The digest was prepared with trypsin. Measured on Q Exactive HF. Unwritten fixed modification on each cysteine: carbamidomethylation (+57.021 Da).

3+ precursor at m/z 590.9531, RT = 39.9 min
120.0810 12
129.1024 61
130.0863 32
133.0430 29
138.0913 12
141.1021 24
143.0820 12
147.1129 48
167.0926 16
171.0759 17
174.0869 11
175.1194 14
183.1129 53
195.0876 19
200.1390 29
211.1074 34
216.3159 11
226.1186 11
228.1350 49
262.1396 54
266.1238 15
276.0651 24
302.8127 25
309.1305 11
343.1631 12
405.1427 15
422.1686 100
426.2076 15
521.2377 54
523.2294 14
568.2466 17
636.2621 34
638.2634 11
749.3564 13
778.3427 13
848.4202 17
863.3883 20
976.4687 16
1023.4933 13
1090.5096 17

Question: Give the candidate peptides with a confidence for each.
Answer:
  INSTAGHNLNLDVCDK (confidence 99%)

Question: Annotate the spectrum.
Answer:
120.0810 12 unassigned
129.1024 61 y1-18
130.0863 32 y1-17
133.0430 29 C(cam) immonium
138.0913 12 unassigned
141.1021 24 unassigned
143.0820 12 unassigned
147.1129 48 y1
167.0926 16 GH-28 internal
171.0759 17 unassigned
174.0869 11 unassigned
175.1194 14 unassigned
183.1129 53 unassigned
195.0876 19 GH internal
200.1390 29 a2
211.1074 34 b2-17
216.3159 11 unassigned
226.1186 11 unassigned
228.1350 49 b2
262.1396 54 y2
266.1238 15 AGH internal
276.0651 24 CD internal
302.8127 25 unassigned
309.1305 11 GHN internal
343.1631 12 NLD internal
405.1427 15 y3-17
422.1686 100 y3
426.2076 15 unassigned
521.2377 54 y4
523.2294 14 unassigned
568.2466 17 unassigned
636.2621 34 y5
638.2634 11 unassigned
749.3564 13 y6
778.3427 13 b8-17
848.4202 17 unassigned
863.3883 20 y7
976.4687 16 y8
1023.4933 13 unassigned
1090.5096 17 y9